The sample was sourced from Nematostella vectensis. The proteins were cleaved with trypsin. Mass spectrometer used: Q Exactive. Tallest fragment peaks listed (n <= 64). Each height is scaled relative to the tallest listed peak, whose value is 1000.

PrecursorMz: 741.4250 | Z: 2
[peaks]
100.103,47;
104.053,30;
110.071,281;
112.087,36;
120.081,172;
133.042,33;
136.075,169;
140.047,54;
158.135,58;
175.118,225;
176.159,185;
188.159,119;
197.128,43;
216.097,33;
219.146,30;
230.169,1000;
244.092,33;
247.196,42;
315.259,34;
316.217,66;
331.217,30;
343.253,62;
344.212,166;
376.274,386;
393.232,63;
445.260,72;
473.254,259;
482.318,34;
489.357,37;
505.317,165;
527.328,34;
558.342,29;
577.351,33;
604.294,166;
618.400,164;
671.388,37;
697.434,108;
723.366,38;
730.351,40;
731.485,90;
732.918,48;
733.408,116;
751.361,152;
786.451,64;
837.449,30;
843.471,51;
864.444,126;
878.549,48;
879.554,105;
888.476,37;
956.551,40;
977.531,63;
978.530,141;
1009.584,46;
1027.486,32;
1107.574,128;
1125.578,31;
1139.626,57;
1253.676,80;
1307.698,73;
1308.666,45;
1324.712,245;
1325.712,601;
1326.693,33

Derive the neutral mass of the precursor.
The calculation (m/z − 1.00728) × 2 returns 1480.835 Da.

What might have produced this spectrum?
[TMT6plex]-NEMFLLEK[TMT6plex] (confidence 99%)

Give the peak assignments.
{"cleaved tag": 230.169, "y1": 376.274, "b2": 473.254, "imm F": 120.081, "b1": 344.212, "b3": 604.294, "y2": 505.317, "y3": 618.400, "b4": 751.361, "b5": 864.444, "y4": 731.485, "a2": 445.260, "a1": 316.217, "b6": 977.531, "y5": 878.549, "y6": 1009.584, "a4": 723.366, "imm M": 104.053}

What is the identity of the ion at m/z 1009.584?
Peak at m/z 1009.584, assigned y6: the last 6 residues (MFLLEK), charge 1+.